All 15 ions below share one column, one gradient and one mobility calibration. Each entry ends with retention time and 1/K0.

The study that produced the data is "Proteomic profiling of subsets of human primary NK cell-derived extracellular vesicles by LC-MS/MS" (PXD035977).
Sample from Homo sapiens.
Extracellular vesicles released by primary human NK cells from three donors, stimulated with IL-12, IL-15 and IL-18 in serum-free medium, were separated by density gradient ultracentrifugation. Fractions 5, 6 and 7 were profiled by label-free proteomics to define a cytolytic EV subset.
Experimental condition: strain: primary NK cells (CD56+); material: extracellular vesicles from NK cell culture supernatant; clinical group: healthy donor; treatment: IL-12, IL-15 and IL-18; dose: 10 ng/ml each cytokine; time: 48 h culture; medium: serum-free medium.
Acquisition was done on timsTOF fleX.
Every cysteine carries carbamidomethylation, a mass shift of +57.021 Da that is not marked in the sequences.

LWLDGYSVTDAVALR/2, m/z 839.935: 46.9 min, 1/K0 1.087
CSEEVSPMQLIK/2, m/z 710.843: 29.6 min, 1/K0 0.972
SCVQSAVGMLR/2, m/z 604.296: 21.8 min, 1/K0 0.896
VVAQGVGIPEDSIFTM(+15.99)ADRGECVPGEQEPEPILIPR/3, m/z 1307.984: 46.9 min, 1/K0 1.186
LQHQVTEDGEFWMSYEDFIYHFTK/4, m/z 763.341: 57.6 min, 1/K0 0.923
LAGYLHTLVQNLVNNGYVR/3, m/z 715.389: 47.5 min, 1/K0 0.951
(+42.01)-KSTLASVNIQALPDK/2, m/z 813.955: 39.5 min, 1/K0 1.074
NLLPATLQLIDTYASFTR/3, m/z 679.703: 59.1 min, 1/K0 0.950
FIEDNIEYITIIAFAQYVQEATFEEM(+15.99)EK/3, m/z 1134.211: 65.3 min, 1/K0 1.144
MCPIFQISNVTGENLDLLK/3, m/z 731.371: 53.6 min, 1/K0 0.977
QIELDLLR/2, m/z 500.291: 33.3 min, 1/K0 0.863
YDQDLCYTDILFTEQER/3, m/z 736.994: 43.0 min, 1/K0 0.960
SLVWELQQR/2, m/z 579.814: 28.0 min, 1/K0 0.885
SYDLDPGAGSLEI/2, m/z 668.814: 42.3 min, 1/K0 0.947
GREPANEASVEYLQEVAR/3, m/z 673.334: 24.7 min, 1/K0 0.956